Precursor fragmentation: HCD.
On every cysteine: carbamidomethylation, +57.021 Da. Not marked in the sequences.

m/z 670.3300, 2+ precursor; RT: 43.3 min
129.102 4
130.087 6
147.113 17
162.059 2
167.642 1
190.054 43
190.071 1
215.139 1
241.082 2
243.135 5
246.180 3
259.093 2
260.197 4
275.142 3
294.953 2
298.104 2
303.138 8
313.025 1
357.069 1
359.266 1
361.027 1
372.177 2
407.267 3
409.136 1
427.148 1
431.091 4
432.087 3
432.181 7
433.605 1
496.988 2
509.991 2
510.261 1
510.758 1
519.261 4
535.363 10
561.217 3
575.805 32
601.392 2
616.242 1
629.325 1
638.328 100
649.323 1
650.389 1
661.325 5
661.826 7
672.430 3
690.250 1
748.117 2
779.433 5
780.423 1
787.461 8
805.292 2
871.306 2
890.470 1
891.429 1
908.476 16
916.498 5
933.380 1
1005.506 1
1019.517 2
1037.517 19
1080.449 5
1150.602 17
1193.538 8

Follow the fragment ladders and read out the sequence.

The precursor sits at m/z 670.3300 with charge 2+, so the neutral mass is 1338.645 Da.

y-ion series, C-terminus onward, starting at 19.018 (water plus a proton):
y1 147.113: +128.095 = K
y2 260.197: +113.084 = L/I
y3 407.267: +147.070 = F
y4 535.363: +128.096 = K
y5 650.389: +115.026 = D
y6 779.433: +129.044 = E
y7 908.476: +129.043 = E
y8 1037.517: +129.041 = E
y9 1150.602: +113.085 = L/I
Intact peptide (MH+) less the final y ion: 189.05 = M(+15.99) with the terminal +42.01

b ladder from the N-terminus, baseline proton = 1.007:
b1 190.054: +189.047 = M(+15.99) with the terminal +42.01
b2 303.138: +113.084 = L/I
b3 432.181: +129.043 = E
b? 805.292: +373.111 = an unassigned stretch
b? 1080.449: +275.157 = a gap that may be F + K (this step gives no order)
b? 1193.538: +113.089 = L/I
Final b -> MH+ less water: 128.10 = K

Match = [+42.0106]-M[+15.9949]IEEEDKFIK, mass (calc.) = 1338.638 Da. The mass differences alone cannot distinguish L from I.

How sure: 0.99
Peaks accounted for: 147.113 y1, 260.197 y2, 407.267 y3, 535.363 y4, 650.389 y5, 779.433 y6, 908.476 y7, 1037.517 y8, 519.261 y8²⁺, 1150.602 y9, 575.805 y9²⁺, 190.054 b1, 303.138 b2, 432.181 b3, 805.292 b6, 1080.449 b8, 1193.538 b9, 129.102 y1-H2O, 130.087 y1-NH3, 890.470 y7-H2O, 510.261 y8-H2O²⁺, 162.059 a1, 275.142 a2, 638.328 precursor-CH4SO²⁺, 661.325 precursor-H2O²⁺, 215.139 internal IE-CO, 241.082 internal EE-H2O, 243.135 internal IE, 259.093 internal EE, 372.177 internal IEE, 510.758 y8-H2O²⁺+i, 661.826 precursor-H2O²⁺+i